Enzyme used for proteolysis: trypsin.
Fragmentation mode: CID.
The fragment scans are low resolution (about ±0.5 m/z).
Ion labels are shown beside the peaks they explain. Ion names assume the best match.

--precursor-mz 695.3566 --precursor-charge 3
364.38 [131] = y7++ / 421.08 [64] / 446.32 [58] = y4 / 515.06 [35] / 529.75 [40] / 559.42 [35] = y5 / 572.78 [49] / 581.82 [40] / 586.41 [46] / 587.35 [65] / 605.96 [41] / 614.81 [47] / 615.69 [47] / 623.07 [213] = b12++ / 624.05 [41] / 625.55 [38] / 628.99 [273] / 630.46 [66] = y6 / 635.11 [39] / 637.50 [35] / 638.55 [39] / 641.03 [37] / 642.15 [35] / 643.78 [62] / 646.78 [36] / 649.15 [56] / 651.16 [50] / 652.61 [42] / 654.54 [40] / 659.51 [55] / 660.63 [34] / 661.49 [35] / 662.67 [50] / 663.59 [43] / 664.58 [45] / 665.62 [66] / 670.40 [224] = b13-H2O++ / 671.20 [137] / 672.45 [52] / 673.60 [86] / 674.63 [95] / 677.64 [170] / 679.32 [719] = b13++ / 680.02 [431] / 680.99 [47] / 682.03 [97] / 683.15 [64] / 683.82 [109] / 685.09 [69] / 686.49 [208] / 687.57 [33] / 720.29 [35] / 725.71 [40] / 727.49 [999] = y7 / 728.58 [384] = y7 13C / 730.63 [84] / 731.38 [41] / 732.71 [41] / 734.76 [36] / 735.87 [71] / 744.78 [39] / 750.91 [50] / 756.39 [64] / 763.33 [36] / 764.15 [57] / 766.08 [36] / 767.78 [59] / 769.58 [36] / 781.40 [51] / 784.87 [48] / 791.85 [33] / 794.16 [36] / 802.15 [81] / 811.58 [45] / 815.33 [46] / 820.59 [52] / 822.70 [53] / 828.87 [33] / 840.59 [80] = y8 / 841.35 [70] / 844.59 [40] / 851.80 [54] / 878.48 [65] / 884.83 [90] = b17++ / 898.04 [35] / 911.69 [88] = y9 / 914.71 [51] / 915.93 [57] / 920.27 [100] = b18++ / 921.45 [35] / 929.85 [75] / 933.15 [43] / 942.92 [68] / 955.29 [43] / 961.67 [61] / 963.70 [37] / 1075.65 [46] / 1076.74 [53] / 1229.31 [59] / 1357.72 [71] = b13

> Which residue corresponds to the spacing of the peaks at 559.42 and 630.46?
For a gap of 71.04, the match is alanine (A), with residue mass 71.04.

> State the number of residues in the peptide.
20 residues.

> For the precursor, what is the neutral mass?
2083.048 Da, which is the difference m/z − 1.00728 multiplied by 3.

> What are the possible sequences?
EKADAEESLAEALPALEAAR
Confidence: firm, 99%
Runners-up: none close